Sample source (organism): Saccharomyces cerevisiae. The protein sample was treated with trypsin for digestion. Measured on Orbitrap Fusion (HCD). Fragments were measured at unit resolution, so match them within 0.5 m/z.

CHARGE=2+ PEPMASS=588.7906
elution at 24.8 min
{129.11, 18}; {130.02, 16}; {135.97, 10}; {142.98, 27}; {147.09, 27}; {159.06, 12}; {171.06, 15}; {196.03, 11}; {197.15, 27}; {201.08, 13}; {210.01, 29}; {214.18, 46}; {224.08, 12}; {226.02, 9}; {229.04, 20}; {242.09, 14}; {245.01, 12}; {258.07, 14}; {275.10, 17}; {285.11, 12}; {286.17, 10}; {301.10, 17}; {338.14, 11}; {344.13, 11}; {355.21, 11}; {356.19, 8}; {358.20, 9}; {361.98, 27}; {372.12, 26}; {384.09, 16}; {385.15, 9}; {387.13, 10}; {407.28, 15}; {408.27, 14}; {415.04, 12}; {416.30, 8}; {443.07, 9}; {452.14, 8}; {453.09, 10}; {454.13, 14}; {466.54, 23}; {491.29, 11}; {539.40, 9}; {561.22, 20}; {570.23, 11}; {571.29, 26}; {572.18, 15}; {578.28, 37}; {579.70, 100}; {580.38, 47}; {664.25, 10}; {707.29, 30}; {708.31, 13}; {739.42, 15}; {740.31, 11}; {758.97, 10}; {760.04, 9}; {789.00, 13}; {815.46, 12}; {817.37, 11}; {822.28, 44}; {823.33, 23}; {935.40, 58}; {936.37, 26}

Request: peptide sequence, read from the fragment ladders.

The precursor ion (m/z 588.7906, charge 2+) has a neutral mass of 1175.567 Da.

Here is the y series, read from the C-terminus and starting from water plus a proton (19.018):
y1 147.09: +128.07 = K/Q
y2 275.10: +128.01 = K/Q
y4 491.29: +216.19 = possibly D + T, or E + S
y5 578.28: +86.99 = S
y6 707.29: +129.01 = E
y7 822.28: +114.99 = D
y8 935.40: +113.12 = L/I
Taking the last y ion from MH+ leaves 241.17 = possibly K/Q + L/I

In the b series, reading runs from the N-terminus and begins at a proton (1.007):
b2 242.09: +241.08 = possibly K/Q + L/I
b3 355.21: +113.12 = L/I

That gives [241.08]LDES[216.19](K/Q)(K/Q); these steps do not settle the rest. Mass does not tell L from I, so L stands for either.

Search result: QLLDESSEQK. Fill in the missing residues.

241.08: QL, 241.143 by calculation
216.19: SE, 216.075 by calculation
Its calculated mass is 1175.567 Da, and the precursor gives 1175.567.

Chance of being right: 0.99
Fragment ions:
129.11  y1-18
147.09  y1
214.18  a2
224.08  b2-18
242.09  b2
275.10  y2
338.14  b3-17
355.21  b3
387.13  y3-17
452.14  b4-18
491.29  y4
561.22  y5-17
578.28  y5
579.70  prec-18(2+)
707.29  y6
708.31  y6 iso1
822.28  y7
823.33  y7 iso1
935.40  y8
936.37  y8 iso1